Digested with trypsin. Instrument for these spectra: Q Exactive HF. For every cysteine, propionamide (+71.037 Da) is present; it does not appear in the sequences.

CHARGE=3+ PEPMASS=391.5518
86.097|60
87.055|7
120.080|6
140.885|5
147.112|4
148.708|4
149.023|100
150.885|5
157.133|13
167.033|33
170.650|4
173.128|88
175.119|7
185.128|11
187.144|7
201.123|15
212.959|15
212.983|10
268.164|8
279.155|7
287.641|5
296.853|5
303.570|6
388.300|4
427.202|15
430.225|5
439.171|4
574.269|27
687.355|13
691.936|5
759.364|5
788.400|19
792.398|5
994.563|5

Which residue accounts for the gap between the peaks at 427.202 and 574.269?
With a residue mass of 147.068, phenylalanine (F) matches the gap of 147.067.

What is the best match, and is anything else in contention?
SLLATIFHDR
P(correct): 99%

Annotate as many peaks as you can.
86.097 -> imm L/I, 120.080 -> imm F, 157.133 -> internal LA-CO, 173.128 -> a2, 175.119 -> y1, 185.128 -> internal LA, 201.123 -> b2, 287.641 -> y4++, 427.202 -> y3, 430.225 -> y7++, 574.269 -> y4, 687.355 -> y5, 788.400 -> y6

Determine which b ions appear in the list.
b2.

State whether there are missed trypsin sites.
None were missed.

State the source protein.
Putative helicase MOV-10 (MOV10, Q0V8H6), residues 105 to 114.